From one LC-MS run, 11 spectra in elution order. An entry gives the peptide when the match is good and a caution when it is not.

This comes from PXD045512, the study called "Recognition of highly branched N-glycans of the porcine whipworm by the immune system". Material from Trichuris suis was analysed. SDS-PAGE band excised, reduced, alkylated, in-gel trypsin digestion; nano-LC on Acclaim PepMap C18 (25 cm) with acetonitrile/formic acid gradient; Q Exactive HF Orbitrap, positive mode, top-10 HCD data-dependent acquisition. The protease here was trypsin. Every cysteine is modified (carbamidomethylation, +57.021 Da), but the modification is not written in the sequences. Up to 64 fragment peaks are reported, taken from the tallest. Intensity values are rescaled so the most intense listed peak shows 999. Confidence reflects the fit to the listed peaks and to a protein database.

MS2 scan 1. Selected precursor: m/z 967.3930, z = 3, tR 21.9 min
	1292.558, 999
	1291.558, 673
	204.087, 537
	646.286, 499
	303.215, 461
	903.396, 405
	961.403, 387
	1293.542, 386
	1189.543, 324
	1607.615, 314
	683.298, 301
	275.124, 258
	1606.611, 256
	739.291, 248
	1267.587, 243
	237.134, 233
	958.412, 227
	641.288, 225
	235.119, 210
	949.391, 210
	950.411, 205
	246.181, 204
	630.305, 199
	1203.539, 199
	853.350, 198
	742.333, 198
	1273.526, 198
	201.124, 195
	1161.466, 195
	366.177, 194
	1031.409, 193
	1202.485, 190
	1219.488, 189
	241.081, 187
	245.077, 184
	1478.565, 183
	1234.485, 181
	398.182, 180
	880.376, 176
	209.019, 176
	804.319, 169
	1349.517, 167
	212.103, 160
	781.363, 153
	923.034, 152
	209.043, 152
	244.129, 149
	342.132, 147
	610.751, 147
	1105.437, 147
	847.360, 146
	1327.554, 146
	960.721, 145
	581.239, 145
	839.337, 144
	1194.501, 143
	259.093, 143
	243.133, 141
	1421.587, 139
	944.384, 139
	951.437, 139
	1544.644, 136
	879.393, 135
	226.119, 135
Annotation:
1292.56: y12 13C
1291.56: y12
646.29: y12 2+
961.40: b8
1607.62: b13 13C
1606.61: b13
739.29: b12 2+
641.29: y6
630.31: b5
742.33: y7
1273.53: y12-H2O
366.18: b6 2+
1202.49: b10-NH3
1219.49: b10
244.13: b2
1327.55: y23 2+
960.72: precursor-NH3 3+
1194.50: y11
243.13: y2-H2O
944.38: b8-NH3
879.39: y8
226.12: b2-H2O
Ranking:
#1 KDEEKTDDEEEEEPEDAHTHAGDEL picked at isotope +3 (prob. 0.90)

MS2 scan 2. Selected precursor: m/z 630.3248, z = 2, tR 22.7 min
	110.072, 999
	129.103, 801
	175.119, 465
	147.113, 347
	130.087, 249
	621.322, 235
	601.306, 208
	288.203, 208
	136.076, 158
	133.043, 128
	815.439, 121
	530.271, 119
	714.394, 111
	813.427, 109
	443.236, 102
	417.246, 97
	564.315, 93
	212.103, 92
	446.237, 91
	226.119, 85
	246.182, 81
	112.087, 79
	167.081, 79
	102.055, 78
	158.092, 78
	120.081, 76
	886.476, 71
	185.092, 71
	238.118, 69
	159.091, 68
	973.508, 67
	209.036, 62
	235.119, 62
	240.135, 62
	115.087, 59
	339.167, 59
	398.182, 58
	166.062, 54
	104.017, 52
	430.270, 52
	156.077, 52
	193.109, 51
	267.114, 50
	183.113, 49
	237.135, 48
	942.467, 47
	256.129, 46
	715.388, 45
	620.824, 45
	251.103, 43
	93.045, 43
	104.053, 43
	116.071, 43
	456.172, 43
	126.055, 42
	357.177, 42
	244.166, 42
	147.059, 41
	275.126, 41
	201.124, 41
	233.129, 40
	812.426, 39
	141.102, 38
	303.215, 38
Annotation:
175.12: y1
621.32: precursor-H2O 2+ 13C
601.31: y7
815.44: y9
530.27: y6
714.39: y8
443.24: y5
212.10: PGG internal
112.09: immonium R-NH3
158.09: y1-NH3
886.48: y10
238.12: PSA-H2O internal
973.51: y11
256.13: PSA internal
620.82: precursor-H2O 2+
357.18: PSAT internal
Ranking:
#1 TSPSATLASPGGGR picked at isotope +1 (prob. 0.99)

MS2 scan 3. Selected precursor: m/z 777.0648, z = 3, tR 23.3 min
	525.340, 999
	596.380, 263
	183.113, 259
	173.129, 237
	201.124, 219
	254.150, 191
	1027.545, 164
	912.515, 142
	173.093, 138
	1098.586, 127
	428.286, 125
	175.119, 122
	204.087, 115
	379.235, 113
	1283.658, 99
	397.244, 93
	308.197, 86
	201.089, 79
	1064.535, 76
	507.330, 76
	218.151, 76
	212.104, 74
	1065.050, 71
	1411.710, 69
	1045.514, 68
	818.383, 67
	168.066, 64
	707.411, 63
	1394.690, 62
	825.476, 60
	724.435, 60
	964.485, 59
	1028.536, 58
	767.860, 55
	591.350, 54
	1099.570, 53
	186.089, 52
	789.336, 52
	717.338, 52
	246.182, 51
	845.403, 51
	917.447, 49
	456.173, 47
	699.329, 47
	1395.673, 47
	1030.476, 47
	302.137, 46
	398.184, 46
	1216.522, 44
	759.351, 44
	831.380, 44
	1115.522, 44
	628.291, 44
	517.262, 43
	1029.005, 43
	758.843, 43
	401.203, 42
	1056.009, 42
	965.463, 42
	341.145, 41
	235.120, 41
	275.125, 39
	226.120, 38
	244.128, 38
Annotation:
525.34: y5
596.38: y6
183.11: b2-H2O
173.13: a2
201.12: b2
254.15: b3-H2O
1027.55: y10
912.52: y9
173.09: TA internal
1098.59: y11
428.29: y4
379.24: APPL internal
1283.66: y13
308.20: PPL internal
1064.54: y21 2+
218.15: y2
1411.71: y14
1045.51: b10
818.38: b8
707.41: y7-NH3
1394.69: y14-NH3
825.48: y8
724.44: y7
964.49: y19 2+
186.09: QG internal
917.45: b9
302.14: TAE internal
1029.01: y20 2+
401.20: b4
1056.01: b21 2+
244.13: DK internal
Ranking:
#1 VTAESSDKVQGQADSTQAPPLAK picked at isotope +1 (prob. 0.99)

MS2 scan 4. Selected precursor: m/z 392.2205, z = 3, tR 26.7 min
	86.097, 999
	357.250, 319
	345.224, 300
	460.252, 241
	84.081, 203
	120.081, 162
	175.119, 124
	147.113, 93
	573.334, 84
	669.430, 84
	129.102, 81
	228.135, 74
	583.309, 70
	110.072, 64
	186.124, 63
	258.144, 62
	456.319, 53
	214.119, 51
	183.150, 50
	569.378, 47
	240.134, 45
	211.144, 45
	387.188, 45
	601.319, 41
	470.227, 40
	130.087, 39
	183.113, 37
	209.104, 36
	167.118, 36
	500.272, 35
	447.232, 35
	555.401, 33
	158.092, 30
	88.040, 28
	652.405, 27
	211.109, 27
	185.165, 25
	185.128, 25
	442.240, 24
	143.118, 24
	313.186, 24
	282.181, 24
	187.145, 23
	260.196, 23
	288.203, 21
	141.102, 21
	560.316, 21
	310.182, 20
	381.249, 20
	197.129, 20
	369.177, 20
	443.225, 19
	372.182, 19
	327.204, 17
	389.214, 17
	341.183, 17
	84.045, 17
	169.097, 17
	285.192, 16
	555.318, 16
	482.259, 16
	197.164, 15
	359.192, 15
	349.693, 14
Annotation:
86.10: immonium L/I
345.22: y3
460.25: y4
84.08: immonium K-NH3
175.12: y1
573.33: y5
583.31: b5-H2O
258.14: b2
240.13: b2-H2O
387.19: b3
601.32: b5
500.27: b4
158.09: y1-NH3
88.04: immonium D
442.24: y4-H2O
288.20: y2
369.18: b3-H2O
443.23: y4-NH3
84.05: immonium E-H2O
482.26: b4-H2O
359.19: a3
Ranking:
#1 KEELTLDGIR picked at isotope +1 (prob. 0.99)

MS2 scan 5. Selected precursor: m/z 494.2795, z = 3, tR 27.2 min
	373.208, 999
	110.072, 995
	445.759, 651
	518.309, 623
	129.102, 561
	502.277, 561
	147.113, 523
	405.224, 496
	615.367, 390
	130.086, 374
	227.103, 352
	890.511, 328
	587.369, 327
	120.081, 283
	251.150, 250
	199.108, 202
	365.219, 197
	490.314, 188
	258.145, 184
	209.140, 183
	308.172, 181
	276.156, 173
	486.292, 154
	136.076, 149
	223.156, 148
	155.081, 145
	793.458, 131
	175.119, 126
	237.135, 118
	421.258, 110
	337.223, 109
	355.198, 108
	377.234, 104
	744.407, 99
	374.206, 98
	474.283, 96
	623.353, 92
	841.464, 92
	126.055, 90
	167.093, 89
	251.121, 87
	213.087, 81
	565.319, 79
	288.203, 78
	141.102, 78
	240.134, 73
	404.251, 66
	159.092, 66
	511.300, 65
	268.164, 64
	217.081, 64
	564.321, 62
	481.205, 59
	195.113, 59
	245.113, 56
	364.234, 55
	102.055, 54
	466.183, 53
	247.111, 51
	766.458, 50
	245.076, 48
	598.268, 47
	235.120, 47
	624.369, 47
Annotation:
110.07: immonium H
129.10: y1-H2O
147.11: y1
130.09: y1-NH3
511.30: y4
102.06: immonium E
766.46: y7
598.27: b5-NH3
235.12: b4-NH3 2+
Ranking:
#1 KLDEEVAALHLNK picked at isotope +1 (prob. 0.30)
#2 KLLRAM(+15.99)AYLEEK (prob. 0.20)
Different peptides fit this precursor.

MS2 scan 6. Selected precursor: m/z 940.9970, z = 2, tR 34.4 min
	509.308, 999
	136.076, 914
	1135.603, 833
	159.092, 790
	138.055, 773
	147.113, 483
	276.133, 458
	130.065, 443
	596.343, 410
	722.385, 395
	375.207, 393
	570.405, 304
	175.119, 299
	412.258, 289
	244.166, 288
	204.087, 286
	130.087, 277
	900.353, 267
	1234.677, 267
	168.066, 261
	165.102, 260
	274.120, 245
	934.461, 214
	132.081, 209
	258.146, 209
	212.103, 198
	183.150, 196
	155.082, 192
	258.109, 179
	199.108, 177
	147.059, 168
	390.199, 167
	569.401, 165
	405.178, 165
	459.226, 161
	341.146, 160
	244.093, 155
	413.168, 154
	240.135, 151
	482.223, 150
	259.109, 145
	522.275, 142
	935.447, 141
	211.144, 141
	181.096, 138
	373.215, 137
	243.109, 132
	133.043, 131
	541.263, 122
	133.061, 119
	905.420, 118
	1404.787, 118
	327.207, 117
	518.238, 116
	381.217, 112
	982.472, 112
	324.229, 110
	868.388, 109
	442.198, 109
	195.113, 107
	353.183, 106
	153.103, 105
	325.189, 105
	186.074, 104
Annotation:
509.31: y5
1135.60: y11
147.11: y1
276.13: b2
596.34: y6
412.26: y4
130.09: y1-NH3
1234.68: y12
258.11: EAG internal
405.18: b3
259.11: b2-NH3
1404.79: y14
Ranking:
#1 FQEAGIVPDVIDSPPPAK picked at isotope +1 (prob. 0.99)

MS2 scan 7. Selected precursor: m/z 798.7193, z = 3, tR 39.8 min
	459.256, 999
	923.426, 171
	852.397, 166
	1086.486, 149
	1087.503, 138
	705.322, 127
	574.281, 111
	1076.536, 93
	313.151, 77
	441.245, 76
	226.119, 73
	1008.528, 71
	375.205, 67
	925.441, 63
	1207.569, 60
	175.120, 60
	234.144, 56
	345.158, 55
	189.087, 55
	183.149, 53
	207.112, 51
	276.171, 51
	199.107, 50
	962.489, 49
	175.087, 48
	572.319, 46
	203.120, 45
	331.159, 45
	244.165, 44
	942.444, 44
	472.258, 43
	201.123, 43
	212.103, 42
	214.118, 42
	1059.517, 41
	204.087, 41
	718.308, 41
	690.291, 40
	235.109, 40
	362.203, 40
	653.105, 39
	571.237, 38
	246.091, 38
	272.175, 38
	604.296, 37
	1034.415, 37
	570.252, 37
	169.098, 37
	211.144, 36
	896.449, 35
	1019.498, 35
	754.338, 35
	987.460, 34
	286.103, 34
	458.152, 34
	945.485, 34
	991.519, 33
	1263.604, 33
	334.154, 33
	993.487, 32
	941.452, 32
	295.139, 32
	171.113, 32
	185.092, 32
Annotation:
459.26: y5
923.43: y9
852.40: y8
1086.49: y10
705.32: y7
574.28: y6
1076.54: b10
313.15: PGAS internal
441.25: y5-H2O
226.12: PGA internal
1207.57: b11
234.14: y2
345.16: VNM internal
189.09: b2
207.11: YA-CO internal
276.17: FK internal
962.49: b9
214.12: VN internal
1059.52: b10-NH3
718.31: b7-NH3
235.11: YA internal
362.20: y4
571.24: b6-NH3
246.09: NM internal
604.30: b11 2+
570.25: b6-H2O
286.10: b3-H2O
458.15: b5-NH3
171.11: GL internal
Ranking:
#1 TSDNGLFKVNMVYAFMDPGASK picked at isotope +2 (prob. 0.99)

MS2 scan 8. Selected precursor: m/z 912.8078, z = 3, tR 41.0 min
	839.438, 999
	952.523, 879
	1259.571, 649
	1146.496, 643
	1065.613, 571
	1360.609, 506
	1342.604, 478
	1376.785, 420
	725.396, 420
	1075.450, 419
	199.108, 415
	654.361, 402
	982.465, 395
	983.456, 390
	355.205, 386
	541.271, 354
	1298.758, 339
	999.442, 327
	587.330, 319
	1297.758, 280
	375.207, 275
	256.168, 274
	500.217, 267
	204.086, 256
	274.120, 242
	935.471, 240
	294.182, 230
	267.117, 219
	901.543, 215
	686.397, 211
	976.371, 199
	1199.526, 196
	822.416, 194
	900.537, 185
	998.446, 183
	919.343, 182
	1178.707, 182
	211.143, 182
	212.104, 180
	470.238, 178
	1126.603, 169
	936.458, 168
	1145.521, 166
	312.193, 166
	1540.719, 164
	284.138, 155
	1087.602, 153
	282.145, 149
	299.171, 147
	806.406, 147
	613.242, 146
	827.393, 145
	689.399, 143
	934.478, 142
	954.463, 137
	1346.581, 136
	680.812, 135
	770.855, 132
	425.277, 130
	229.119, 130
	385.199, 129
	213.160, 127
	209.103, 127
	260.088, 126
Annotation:
839.44: y8
952.52: y9
1065.61: y10
1376.79: y13
725.40: y7
654.36: y6
355.21: y3
541.27: y5
256.17: ALA internal
294.18: LTP-H2O internal
822.42: y8-NH3
900.54: y18-H2O 2+
1178.71: y11
470.24: y4
1145.52: b11
312.19: LTP internal
299.17: LNA internal
425.28: PTIL internal
260.09: b3
Ranking:
#1 SGDCVYVHGVALTPTILLNALADHAK picked at isotope +1 (prob. 0.90)

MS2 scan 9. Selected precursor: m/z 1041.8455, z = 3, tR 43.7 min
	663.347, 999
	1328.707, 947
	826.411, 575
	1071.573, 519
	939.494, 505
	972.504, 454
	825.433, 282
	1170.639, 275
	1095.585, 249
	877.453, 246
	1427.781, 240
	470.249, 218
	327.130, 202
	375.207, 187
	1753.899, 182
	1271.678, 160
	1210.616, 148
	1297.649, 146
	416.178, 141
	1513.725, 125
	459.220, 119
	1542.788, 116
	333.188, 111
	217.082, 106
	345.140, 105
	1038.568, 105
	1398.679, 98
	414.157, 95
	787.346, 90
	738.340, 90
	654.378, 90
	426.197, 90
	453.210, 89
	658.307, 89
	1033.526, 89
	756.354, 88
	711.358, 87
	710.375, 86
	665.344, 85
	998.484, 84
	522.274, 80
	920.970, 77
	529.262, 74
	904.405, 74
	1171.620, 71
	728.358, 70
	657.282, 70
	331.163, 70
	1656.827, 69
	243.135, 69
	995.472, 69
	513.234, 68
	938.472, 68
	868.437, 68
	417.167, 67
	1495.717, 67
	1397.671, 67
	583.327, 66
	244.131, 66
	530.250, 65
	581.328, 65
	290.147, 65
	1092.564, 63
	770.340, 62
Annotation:
663.35: y5
826.41: y6
939.49: y7
1095.59: y9
470.25: y7 2+
327.13: b3-H2O
1210.62: y10
1297.65: y11
416.18: b4
1513.73: y13
217.08: b2
345.14: b3
1038.57: y8
1398.68: y12
787.35: b7
453.21: y3
658.31: b6
710.38: PIIQEE internal
529.26: b5
243.14: LE internal
1495.72: y13-H2O
581.33: PIIQE internal
290.15: y2
1092.56: b10-H2O
Ranking:
#1 SEQALEEPIIQEELDTSN(+0.98)GVLYPLYDR picked at isotope +1 (prob. 0.90)

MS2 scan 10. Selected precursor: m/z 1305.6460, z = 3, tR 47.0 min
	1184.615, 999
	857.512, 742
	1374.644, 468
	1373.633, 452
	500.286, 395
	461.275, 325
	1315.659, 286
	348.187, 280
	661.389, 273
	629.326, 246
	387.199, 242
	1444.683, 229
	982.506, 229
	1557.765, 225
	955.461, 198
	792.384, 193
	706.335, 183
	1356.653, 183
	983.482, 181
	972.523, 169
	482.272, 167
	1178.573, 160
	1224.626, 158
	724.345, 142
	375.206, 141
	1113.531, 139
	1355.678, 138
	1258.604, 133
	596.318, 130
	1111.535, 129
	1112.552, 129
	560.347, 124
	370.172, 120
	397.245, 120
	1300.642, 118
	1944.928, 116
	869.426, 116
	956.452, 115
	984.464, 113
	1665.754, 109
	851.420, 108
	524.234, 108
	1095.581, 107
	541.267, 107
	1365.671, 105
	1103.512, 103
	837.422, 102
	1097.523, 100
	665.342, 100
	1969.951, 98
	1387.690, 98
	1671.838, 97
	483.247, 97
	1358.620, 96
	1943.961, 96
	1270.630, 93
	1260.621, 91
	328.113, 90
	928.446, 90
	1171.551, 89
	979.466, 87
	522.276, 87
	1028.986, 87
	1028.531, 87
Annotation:
1184.62: y11
857.51: y8
1374.64: b12 13C
1373.63: b12
500.29: b5
461.28: y4
1315.66: y12
348.19: y3
661.39: y6
629.33: b6
387.20: b4
1444.68: y13
1557.77: y14
955.46: b8
792.38: b7
972.52: y9
482.27: b5-H2O
1355.68: b23-H2O 2+
1258.60: b11
596.32: PHTFI internal
1111.54: b10
560.35: y5
370.17: b4-NH3
397.25: PVTV internal
524.23: PDDPV internal
483.25: b5-NH3
1943.96: y17
328.11: PDD internal
928.45: b16 2+
Ranking:
#1 SGNKIEYYGVFDPHTFISWLLEMPDDPVTVINSK picked at isotope +3 (prob. 0.99)

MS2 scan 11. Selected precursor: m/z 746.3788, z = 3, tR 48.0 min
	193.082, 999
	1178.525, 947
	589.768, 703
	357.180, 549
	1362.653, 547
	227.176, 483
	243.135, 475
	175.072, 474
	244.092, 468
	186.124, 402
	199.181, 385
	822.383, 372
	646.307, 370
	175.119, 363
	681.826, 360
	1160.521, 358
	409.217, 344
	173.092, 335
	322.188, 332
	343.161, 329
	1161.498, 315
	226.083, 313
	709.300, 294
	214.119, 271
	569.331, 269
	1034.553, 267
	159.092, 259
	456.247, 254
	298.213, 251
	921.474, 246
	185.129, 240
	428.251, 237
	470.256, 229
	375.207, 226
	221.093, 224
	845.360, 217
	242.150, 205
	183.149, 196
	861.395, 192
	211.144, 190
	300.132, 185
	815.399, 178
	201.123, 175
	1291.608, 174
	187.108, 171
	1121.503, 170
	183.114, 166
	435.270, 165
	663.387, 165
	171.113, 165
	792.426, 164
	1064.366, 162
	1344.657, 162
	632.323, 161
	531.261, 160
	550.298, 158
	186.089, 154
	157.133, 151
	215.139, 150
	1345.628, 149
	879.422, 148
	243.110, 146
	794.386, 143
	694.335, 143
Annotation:
193.08: y2
1178.53: b13
357.18: LEN internal
1362.65: b15
175.07: y2-H2O
822.38: b8
1160.52: b13-H2O
343.16: ENV internal
1161.50: b13-NH3
709.30: b7
456.25: LENV internal
298.21: IAI internal
221.09: b2
242.15: GIA internal
861.40: b9-H2O
300.13: GGGQ internal
1291.61: b14
1121.50: b12
1344.66: b15-H2O
531.26: b6-H2O
1345.63: b15-NH3
243.11: GGQ internal
794.39: a8
Ranking:
#1 YGIGSACIGGGQGIAILLENVSS picked at isotope +1 (prob. 0.55)
#2 YGIGSACIGGGQGIAILLEN(+0.98)VSS (prob. 0.30)
Either deamidation, or the instrument picked a heavier isotope.